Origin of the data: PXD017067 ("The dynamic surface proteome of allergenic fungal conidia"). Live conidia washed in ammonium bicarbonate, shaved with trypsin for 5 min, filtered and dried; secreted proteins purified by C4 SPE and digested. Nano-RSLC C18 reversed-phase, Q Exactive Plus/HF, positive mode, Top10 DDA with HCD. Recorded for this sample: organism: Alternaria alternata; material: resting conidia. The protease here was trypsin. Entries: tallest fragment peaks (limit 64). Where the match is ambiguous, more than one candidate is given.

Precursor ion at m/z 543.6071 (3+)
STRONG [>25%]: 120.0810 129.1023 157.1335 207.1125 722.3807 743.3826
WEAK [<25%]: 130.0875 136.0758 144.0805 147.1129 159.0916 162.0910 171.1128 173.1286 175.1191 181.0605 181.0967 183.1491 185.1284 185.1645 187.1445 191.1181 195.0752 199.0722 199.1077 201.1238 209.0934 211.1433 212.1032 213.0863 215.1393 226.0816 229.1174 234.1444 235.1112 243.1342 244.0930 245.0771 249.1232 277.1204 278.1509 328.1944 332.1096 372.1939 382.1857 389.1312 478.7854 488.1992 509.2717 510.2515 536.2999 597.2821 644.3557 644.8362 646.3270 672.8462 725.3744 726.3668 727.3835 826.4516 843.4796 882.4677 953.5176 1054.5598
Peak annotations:
120.0810 → immonium F
129.1023 → y(1)-H2O
130.0875 → y(1)-NH3
147.1129 → y(1)
207.1125 → a(2)
234.1444 → y(2)
235.1112 → b(2)
372.1939 → y(6)^2
382.1857 → internal PHF
509.2717 → y(4)
646.3270 → y(5)
725.3744 → y(6)-H2O
743.3826 → y(6)
953.5176 → y(8)
1054.5598 → y(9)
Peptide call: SFENPTPIPHFQSK (confidence 0.99)
Mods: none | Elemental formula: C75H109N19O22 | Precursor mass error: +0.0 ppm | Residues whose order the peaks leave open: S1-F2, E3-P5, P7-I8, F11-Q12